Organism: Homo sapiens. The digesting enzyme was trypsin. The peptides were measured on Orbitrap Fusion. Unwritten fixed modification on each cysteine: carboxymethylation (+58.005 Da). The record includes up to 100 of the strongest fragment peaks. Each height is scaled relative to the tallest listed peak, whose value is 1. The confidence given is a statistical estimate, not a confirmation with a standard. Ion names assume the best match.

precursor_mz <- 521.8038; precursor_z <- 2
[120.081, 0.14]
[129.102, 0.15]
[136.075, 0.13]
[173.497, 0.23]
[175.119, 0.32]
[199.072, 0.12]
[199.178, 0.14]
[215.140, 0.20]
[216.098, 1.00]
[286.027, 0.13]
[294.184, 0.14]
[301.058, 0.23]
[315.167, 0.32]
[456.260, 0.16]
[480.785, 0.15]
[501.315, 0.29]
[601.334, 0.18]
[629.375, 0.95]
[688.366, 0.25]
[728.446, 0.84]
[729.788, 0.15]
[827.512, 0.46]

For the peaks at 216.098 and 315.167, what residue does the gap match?
A difference of 99.069 is observed; it matches valine (V), residue mass 99.068.

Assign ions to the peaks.
175.119 → y1 +R
501.315 → y5
629.375 → y6 +Q
728.446 → y7 +V
827.512 → y8 +V
216.098 → b2 +TN
315.167 → b3 +V
199.072 → b2-NH3

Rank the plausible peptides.
TNVVQAAIAR
Match probability: 99%

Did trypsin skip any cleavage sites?
None.

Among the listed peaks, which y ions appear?
y1, y5, y6, y7 and y8.